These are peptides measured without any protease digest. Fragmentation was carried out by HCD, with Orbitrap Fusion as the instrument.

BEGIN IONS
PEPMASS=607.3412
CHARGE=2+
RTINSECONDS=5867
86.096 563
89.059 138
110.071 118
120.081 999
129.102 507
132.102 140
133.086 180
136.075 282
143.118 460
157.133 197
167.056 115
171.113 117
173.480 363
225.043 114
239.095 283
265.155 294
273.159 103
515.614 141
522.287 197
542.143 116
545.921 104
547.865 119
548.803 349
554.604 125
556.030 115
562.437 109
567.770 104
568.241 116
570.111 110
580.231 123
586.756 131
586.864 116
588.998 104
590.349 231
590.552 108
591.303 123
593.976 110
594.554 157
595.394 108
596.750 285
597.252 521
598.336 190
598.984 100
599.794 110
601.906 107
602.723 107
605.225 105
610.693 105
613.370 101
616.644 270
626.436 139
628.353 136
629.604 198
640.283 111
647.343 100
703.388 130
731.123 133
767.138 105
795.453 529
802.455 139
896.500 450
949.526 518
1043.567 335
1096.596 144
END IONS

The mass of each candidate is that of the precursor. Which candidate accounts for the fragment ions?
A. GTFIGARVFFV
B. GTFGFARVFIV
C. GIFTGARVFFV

Choose C, GIFTGARVFFV. The b and y ion matches total 7 for A, 2 for B and 11 for C.

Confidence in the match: 99%
Ion assignments: imm. L/I at 86.096, imm. F at 120.081, a2 at 143.118, b2 at 171.113, y2 at 265.155, y9++ at 522.287, b10++ at 548.803, precursor-H2O++ at 598.336, b7 at 703.388, y7 at 795.453, b8 at 802.455, y8 at 896.500, b9 at 949.526, y9 at 1043.567, b10 at 1096.596